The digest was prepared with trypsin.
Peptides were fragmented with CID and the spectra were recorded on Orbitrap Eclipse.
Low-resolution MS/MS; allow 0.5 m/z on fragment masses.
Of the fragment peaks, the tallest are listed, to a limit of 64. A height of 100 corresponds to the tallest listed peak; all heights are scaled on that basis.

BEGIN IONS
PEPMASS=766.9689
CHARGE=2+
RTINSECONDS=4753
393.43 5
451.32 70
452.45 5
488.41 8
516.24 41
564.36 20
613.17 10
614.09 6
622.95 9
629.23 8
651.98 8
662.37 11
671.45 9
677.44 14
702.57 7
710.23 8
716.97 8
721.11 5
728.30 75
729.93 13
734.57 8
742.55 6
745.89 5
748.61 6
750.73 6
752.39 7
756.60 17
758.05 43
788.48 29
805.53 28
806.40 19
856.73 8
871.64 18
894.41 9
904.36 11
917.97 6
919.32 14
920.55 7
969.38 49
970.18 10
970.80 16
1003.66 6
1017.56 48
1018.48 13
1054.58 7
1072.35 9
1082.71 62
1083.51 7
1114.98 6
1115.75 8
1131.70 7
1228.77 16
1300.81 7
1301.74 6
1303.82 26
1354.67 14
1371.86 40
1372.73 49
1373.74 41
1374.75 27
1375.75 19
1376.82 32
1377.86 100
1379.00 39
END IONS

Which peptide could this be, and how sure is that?
(+304.21)-PNPDQLLK(+304.21) [high, 99%]

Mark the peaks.
y1: 451.32
y1 M+1: 452.45
a2: 488.41
b2: 516.24
y2: 564.36
y3: 677.44
b4-H2O: 710.23
b4: 728.30
precursor-H2O++: 758.05
y4-NH3: 788.48
y4: 805.53
b6: 969.38
b6 M+1: 970.18
y6: 1017.56
y6 M+1: 1018.48
a7: 1054.58
b7: 1082.71
y7: 1131.70

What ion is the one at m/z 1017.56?
m/z 1017.56 is y6: the last 6 residues (PDQLLK), charge 1+.

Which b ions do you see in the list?
b2, b4, b6 and b7.